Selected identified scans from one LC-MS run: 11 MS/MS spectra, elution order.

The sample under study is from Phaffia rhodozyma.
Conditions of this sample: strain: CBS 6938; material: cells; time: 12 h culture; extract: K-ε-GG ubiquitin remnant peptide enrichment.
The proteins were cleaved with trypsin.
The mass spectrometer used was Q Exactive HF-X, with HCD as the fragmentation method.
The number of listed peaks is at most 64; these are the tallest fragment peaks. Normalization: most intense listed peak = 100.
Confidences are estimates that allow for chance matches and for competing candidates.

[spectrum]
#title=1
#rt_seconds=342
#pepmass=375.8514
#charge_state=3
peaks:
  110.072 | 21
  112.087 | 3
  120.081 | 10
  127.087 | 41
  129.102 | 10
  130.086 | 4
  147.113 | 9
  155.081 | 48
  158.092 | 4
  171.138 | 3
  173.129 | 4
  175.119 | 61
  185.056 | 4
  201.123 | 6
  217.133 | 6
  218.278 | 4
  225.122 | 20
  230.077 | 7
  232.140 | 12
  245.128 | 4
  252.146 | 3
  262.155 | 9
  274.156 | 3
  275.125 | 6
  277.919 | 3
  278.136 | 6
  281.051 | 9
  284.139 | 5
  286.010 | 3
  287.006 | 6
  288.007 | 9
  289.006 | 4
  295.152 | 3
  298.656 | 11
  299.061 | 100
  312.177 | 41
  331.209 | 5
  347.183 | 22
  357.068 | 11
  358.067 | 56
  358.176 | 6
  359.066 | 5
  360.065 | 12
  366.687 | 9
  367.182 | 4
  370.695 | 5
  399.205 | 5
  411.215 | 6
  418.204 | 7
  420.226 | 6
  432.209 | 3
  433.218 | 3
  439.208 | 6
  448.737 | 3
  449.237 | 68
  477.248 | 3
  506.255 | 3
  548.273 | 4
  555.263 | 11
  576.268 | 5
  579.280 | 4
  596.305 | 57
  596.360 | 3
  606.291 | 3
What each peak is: 110.07: imm(H), 112.09: imm(R-NH3), 158.09: y1-NH3, 175.12: y1, 230.08: b2, 232.14: y2, 278.14: y5++, 399.21: y6++, 418.20: y4, 448.74: y7++, 555.26: y5
ID: DNVK(gg)HADGR, probability 0.99
Theoretical neutral mass: 1124.5323 Da
Residues whose order the peaks leave open: D1-N2, A6-D7

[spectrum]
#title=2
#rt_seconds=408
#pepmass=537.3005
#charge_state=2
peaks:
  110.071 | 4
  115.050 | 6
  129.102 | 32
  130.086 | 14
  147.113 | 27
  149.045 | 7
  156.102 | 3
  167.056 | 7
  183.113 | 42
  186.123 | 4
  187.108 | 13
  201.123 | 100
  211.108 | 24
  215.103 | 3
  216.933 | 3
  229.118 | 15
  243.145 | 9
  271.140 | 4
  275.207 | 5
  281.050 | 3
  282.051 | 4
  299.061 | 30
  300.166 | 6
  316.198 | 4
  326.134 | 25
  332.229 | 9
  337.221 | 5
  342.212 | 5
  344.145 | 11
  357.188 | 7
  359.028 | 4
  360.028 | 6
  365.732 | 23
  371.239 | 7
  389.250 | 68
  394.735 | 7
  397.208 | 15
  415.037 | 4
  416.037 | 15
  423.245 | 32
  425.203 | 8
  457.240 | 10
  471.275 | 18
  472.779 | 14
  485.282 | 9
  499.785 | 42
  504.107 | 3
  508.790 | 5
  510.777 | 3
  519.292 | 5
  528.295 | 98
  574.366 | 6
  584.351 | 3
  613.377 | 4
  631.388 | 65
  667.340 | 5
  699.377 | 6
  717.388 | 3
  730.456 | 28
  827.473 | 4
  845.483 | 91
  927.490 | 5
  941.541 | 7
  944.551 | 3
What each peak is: 115.05: int(GG), 129.10: y1-H2O, 130.09: y1-NH3, 147.11: y1, 186.12: int(GK), 187.11: int(VD-CO), 201.12: a2, 211.11: b2-H2O, 215.10: int(VD), 229.12: b2, 243.15: int(GGK), 275.21: y2, 300.17: int(K(gg)G), 316.20: y5++, 326.13: b3-H2O, 332.23: y3, 342.21: int(VK(gg)), 344.15: b3, 357.19: int(K(gg)GG), 365.73: y6++, 371.24: y4-H2O, 389.25: y4, 423.25: y7++, 425.20: b4-H2O, 457.24: int(DVK(gg)), 472.78: y8++, 485.28: int(K(gg)GGK), 528.30: parent-H2O++, 631.39: y5, 667.34: b5-H2O, 730.46: y6, 827.47: y7-H2O, 845.48: y7, 927.49: b8, 944.55: y8
ID: EVDVK(gg)GGKK, probability 0.99
Theoretical neutral mass: 1072.5877 Da
Residues whose order the peaks leave open: none

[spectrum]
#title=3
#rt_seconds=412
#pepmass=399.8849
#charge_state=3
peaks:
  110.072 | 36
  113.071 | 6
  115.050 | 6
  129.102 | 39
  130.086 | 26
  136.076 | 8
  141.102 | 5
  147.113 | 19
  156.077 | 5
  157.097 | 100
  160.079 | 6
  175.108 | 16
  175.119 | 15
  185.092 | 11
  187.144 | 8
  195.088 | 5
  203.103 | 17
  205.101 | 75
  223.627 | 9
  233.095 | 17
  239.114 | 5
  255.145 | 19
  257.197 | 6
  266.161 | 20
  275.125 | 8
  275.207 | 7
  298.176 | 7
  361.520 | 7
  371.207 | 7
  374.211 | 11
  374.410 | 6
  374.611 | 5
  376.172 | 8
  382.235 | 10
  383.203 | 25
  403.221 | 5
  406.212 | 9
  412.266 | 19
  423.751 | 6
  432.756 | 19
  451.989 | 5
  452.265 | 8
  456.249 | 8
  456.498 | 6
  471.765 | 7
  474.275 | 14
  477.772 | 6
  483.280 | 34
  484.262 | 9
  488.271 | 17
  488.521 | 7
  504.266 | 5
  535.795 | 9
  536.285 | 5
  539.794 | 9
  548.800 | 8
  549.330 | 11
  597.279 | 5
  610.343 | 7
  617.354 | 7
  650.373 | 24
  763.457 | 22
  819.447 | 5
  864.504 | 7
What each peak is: 110.07: imm(H), 129.10: y1-H2O, 130.09: y1-NH3, 147.11: y1, 175.11: int(TT-CO), 185.09: int(TT-H2O), 203.10: int(TT), 205.10: a2, 233.10: b2, 239.11: int(TH), 257.20: y2-H2O, 266.16: int(HK), 275.13: int(HH), 275.21: y2, 376.17: int(THH), 382.24: y6++, 403.22: int(HHK), 412.27: y3, 423.75: y7-H2O++, 432.76: y7++, 474.28: y8-H2O++, 483.28: y8++, 504.27: int(THHK), 539.79: y9-H2O++, 548.80: y9++, 549.33: y4, 650.37: y5, 763.46: y6, 864.50: y7
ID: TMTTLTHHKK, probability 0.99
Theoretical neutral mass: 1196.6336 Da
Residues whose order the peaks leave open: none

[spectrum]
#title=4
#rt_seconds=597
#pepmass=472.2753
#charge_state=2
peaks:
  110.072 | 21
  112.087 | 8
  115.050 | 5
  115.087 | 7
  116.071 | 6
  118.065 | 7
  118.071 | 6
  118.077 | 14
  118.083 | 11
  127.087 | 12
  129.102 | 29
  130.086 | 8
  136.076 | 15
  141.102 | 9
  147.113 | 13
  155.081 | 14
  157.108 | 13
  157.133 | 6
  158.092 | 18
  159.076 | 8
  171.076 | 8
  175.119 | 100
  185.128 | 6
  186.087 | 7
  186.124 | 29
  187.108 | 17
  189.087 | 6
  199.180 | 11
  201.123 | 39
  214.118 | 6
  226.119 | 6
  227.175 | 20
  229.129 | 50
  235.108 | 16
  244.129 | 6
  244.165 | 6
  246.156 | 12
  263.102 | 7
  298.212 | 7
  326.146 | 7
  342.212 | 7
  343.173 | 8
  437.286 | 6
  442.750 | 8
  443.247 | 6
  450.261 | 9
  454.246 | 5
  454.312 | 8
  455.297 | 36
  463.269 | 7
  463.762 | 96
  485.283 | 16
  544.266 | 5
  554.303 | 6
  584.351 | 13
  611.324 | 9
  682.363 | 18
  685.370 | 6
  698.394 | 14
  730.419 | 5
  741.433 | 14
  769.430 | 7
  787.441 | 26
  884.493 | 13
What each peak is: 112.09: imm(R-NH3), 157.11: y1-H2O, 158.09: y1-NH3, 175.12: y1, 229.13: y2-NH3, 246.16: y2, 343.17: y3-NH3, 463.27: parent-H2O++, 463.76: parent-NH3++, 485.28: b5, 584.35: b6, 698.39: b7, 730.42: y7, 741.43: a8, 769.43: b8, 787.44: y8
ID: RGGTIVNAR, probability 0.99
Theoretical neutral mass: 942.5359 Da
Residues whose order the peaks leave open: G3-I5

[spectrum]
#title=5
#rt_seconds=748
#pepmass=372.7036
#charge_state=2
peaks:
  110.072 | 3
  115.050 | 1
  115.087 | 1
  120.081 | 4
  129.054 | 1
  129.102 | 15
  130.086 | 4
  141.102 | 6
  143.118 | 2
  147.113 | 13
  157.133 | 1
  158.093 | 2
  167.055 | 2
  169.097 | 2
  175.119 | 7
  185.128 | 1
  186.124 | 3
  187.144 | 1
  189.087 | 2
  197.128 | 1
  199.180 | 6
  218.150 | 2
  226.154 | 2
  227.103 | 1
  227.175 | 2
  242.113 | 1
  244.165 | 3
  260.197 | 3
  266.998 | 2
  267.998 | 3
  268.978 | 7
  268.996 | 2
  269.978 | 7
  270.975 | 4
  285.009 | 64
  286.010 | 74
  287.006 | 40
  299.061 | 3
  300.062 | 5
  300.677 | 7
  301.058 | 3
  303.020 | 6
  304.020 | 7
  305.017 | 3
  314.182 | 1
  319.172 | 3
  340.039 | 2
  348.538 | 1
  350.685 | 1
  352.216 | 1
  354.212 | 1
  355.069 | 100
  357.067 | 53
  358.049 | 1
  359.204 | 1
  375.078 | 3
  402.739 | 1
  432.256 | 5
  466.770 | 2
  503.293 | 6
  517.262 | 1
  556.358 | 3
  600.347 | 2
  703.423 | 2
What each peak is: 158.09: y1-NH3, 175.12: y1, 242.11: b3, 300.68: y6++, 319.17: y3, 432.26: y4, 503.29: y5, 600.35: y6
ID: SGPALSGR, probability 0.90
Theoretical neutral mass: 743.3926 Da
Residues whose order the peaks leave open: S1-G2, S6-G7

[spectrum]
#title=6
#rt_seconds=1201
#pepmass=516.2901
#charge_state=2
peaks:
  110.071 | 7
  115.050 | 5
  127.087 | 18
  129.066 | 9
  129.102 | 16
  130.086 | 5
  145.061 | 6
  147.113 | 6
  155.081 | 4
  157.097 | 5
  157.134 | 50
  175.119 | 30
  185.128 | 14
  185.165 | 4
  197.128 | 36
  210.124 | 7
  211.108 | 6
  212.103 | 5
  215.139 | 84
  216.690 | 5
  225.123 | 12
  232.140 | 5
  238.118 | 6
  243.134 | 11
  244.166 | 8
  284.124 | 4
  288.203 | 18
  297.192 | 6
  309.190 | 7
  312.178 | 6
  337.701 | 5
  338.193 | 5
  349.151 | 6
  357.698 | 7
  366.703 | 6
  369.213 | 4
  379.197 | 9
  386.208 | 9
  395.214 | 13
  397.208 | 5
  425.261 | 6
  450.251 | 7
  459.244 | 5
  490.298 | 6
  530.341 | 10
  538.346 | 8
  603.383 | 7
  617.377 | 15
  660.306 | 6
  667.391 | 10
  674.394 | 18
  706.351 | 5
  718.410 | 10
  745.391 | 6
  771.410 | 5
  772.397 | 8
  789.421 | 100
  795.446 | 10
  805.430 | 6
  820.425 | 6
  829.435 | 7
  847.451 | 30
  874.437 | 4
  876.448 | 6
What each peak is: 129.10: y1-H2O, 130.09: y1-NH3, 147.11: y1, 157.13: a2, 185.13: b2, 490.30: y3, 603.38: y4, 718.41: y5, 829.44: y6-H2O, 847.45: y6
ID: AIEDLK(gg)TK, probability 0.99
Theoretical neutral mass: 1030.5659 Da
Residues whose order the peaks leave open: A1-I2, K6-T7

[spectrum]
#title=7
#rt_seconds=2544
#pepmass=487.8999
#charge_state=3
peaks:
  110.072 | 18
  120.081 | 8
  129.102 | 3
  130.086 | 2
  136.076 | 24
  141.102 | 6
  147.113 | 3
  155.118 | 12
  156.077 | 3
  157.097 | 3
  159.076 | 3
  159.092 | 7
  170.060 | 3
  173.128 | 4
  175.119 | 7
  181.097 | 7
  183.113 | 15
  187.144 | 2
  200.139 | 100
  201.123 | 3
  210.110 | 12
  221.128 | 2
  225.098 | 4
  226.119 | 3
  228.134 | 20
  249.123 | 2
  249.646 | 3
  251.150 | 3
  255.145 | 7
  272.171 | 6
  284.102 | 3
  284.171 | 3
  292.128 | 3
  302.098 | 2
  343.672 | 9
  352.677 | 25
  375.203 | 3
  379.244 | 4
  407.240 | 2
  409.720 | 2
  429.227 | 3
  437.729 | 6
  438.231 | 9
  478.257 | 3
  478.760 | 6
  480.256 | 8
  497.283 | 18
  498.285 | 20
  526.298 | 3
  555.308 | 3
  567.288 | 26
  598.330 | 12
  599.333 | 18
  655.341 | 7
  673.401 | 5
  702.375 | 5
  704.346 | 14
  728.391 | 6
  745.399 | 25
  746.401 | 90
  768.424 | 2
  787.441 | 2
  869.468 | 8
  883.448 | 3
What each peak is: 110.07: imm(H), 129.10: y1-H2O, 130.09: y1-NH3, 136.08: imm(Y), 147.11: y1, 284.17: y2, 292.13: b2, 379.24: y3-H2O, 526.30: y4, 655.34: y5, 768.42: y6, 883.45: y7
ID: YQTGEDLEELHK, probability 0.90
Theoretical neutral mass: 1460.6783 Da
Residues whose order the peaks leave open: Y1-Q2, T3-E5, E9-L10
Probably mixed in: NIFTPQPR, charge 2, m/z 486.77; its peaks: 175.12: y1, 228.13: b2, 272.17: y2, 375.20: b3, 497.28: y4, 598.33: y5, 745.40: y6

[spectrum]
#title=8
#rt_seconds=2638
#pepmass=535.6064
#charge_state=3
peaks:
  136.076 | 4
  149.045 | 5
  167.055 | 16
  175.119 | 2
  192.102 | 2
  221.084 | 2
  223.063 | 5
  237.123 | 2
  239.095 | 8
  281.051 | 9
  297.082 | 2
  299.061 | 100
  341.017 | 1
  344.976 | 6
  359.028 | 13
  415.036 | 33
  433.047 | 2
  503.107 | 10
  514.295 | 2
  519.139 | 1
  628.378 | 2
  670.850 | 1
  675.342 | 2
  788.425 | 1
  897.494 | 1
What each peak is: 136.08: imm(Y), 175.12: y1, 237.12: a2, 670.85: y12++, 675.34: y6, 788.43: y7
ID: YTSINTHLGVEQSR, probability 0.90
Theoretical neutral mass: 1603.7954 Da
Residues whose order the peaks leave open: Y1-T2, S3-H7, G9-S13

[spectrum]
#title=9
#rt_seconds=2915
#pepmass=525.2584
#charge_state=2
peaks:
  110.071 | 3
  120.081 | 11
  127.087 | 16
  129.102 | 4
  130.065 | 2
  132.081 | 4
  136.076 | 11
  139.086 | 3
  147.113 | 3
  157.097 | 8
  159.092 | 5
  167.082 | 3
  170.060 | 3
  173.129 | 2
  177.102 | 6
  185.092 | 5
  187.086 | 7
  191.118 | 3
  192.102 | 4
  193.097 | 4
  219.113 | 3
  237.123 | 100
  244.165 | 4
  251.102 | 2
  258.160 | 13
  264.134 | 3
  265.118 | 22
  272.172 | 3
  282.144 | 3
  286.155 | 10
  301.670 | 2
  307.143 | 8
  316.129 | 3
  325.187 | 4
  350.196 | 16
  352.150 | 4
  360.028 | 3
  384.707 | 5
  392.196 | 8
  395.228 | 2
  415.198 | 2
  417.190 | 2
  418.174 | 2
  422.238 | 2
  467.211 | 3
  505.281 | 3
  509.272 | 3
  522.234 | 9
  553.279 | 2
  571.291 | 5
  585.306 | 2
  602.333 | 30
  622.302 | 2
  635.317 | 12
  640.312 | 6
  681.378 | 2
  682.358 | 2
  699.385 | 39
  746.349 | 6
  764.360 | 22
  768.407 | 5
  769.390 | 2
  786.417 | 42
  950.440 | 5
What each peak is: 129.10: y1-H2O, 147.11: y1, 159.09: imm(W), 258.16: a2, 286.16: b2, 307.14: y2, 415.20: b3, 417.19: y3-H2O, 418.17: y3-NH3, 467.21: y7-NH3++, 522.23: y4, 635.32: y5, 746.35: y6-H2O, 764.36: y6, 950.44: y7
ID: VWELSQC(cam)K, probability 0.99
Theoretical neutral mass: 1048.5012 Da
Residues whose order the peaks leave open: S5-Q6
Probably mixed in: TYSPPLNMK, charge 2, m/z 525.77; its peaks: 265.12: b2, 352.15: b3, 392.20: y3, 505.28: y4, 602.33: y5, 699.39: y6, 786.42: y7

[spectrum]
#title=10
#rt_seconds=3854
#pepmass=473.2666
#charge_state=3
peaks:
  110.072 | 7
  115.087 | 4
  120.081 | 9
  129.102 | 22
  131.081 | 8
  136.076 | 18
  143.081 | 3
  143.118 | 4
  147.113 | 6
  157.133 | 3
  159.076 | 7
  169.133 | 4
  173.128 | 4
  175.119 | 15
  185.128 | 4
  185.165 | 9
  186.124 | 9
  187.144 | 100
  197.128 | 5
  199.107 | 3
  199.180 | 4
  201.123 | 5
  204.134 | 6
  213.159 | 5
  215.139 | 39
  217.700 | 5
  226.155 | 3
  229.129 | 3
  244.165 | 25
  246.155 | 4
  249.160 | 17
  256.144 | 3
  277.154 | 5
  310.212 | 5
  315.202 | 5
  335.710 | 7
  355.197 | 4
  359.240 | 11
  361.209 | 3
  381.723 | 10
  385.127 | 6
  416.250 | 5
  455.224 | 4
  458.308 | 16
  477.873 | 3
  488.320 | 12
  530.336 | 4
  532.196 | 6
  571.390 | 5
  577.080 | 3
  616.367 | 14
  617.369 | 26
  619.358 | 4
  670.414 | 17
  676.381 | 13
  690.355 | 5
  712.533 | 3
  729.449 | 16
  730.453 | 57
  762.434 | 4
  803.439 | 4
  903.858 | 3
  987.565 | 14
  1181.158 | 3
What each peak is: 131.08: a2, 159.08: b2, 175.12: y1, 488.32: y4, 619.36: y5, 676.38: y6, 987.57: y9
ID: TGSGKPTLGMSLLR, probability 0.90
Theoretical neutral mass: 1416.7759 Da
Residues whose order the peaks leave open: T1-G2, S3-K5, P6-L8, S11-L13
Probably mixed in: SC(cam)HFPSEIVIAR, charge 3, m/z 472.58; its peaks: 246.16: y2, 359.24: y3, 385.13: b3, 458.31: y4, 532.20: b4, 571.39: y5

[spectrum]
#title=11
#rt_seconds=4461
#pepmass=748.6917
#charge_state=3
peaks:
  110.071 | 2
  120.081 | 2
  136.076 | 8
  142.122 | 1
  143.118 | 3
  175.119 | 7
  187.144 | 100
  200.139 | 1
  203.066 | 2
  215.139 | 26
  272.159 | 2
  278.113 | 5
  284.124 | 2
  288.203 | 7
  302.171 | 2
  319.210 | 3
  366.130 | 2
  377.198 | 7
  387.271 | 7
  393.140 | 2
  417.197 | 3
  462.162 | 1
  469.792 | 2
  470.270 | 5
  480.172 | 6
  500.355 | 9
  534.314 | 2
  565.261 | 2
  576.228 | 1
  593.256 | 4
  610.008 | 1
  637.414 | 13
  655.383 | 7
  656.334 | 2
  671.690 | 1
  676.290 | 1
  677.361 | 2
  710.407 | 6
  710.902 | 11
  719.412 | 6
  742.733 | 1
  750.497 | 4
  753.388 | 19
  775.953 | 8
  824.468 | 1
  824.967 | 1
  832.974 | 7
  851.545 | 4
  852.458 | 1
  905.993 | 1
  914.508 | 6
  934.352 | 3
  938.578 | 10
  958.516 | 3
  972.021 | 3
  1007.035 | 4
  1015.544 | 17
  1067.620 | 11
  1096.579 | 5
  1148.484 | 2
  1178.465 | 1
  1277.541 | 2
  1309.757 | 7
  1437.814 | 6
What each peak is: 110.07: imm(H), 120.08: imm(F), 175.12: y1, 187.14: a2, 215.14: b2, 272.16: b3, 284.12: int(PGE), 377.20: y7++, 470.27: y4, 656.33: y6, 753.39: y7, 852.46: y8, 1096.58: y10, 1148.48: b11
ID: TLGSFSESSHDPFVPGEPTPR, probability 0.90
Theoretical neutral mass: 2243.0495 Da
Residues whose order the peaks leave open: T1-L2, S4-D11, P12-F13, G16-E17, P18-P20